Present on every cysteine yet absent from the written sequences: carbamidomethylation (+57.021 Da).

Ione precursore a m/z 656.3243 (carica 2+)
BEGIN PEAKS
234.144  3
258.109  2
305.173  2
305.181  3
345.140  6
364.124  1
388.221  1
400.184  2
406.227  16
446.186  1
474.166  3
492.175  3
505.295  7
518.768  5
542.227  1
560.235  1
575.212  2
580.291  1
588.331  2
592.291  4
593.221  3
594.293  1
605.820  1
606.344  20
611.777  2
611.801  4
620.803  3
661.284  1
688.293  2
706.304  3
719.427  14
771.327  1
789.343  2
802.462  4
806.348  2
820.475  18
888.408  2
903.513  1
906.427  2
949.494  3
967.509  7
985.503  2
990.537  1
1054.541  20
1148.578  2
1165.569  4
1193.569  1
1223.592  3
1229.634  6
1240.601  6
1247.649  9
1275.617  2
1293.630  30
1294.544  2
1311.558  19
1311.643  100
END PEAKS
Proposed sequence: AGESM[Oxidation]TLTVTASK
Confidence: almost certain
Lower-ranked matches: none
Formula: C53H94N14O22S
Mass error: -3.6 ppm
Explained intensity: 75%
Backbone bonds with an ion: 11 of 12
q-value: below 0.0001
Residues whose order the peaks leave open: S12-K13
Matched peaks: y2 = 234.144 | b3 = 258.109 | y3 = 305.181 | b4 = 345.140 | y4-18 = 388.221 | y4 = 406.227 | b5-18 = 474.166 | b5 = 492.175 | y5 = 505.295 | y10-18^2 = 518.768 | b6-18 = 575.212 | y6-18 = 588.331 | y11^2 = 592.291 | b6 = 593.221 | y6 = 606.344 | y12-18^2 = 611.801 | y12^2 = 620.803 | b7-18 = 688.293 | b7 = 706.304 | y7 = 719.427 | b8-18 = 789.343 | y8-18 = 802.462 | y8 = 820.475 | b9-18 = 888.408 | y9-64 = 903.513 | b9 = 906.427 | y9-18 = 949.494 | y9 = 967.509 | y10-64 = 990.537 | y10 = 1054.541 | y11-18 = 1165.569 | y12 = 1240.601 | prec = 1311.643

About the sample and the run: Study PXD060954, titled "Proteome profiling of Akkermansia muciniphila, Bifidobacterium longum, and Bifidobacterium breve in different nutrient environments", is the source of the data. The sample was obtained from Akkermansia muciniphila ATCC BAA-835. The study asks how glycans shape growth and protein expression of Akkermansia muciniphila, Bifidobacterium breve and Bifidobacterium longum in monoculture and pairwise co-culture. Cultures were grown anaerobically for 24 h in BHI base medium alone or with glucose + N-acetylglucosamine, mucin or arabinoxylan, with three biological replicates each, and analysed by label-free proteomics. Sample details: strain: ATCC BAA-835; treatment: monoculture; medium: BHI base medium; material: cell pellet; time: 24 h. Enzymatic digestion was performed using trypsin. What were the spectra measured on? timsTOF Pro.